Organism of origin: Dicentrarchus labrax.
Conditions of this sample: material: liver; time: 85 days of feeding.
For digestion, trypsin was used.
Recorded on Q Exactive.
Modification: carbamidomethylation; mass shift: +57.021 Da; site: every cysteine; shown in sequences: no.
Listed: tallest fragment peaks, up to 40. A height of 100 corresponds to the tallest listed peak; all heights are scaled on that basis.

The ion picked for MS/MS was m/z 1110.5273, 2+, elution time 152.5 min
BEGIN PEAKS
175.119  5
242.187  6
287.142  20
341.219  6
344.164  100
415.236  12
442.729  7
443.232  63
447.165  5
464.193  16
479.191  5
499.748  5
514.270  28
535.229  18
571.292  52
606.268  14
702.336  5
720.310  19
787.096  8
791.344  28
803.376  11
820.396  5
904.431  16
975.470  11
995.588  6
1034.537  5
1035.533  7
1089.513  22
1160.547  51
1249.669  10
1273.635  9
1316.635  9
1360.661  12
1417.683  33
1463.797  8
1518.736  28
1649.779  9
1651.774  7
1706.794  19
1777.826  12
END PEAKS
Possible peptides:
1. (ac)-MLGVAGMTGSIANALANAACER, 0.99
Monoisotopic mass: 2219.0497 Da | Explained intensity: 89% | Bonds covered: 19 of 21 | Protein's organism: Dicentrarchus labrax | Observed mass: 2219.040 Da | Residues the ladder does not order: M1-L2, C20-E21
Matched peaks: y1 = 175.119, y3 = 464.193, y4 = 535.229, y5 = 606.268, y6 = 720.310, y7 = 791.344, y8 = 904.431, y9 = 975.470, y10 = 1089.513, y11 = 1160.547, y12 = 1273.635, y13 = 1360.661, y14 = 1417.683, y15 = 1518.736, y16 = 1649.779, y17 = 1706.794, y18 = 1777.826, b2 = 287.142, b3 = 344.164, b4 = 443.232, b5 = 514.270, b6 = 571.292, b7 = 702.336, b8 = 803.376, b14 = 1316.635, y3-NH3 = 447.165, a4 = 415.236, LGVA internal = 341.219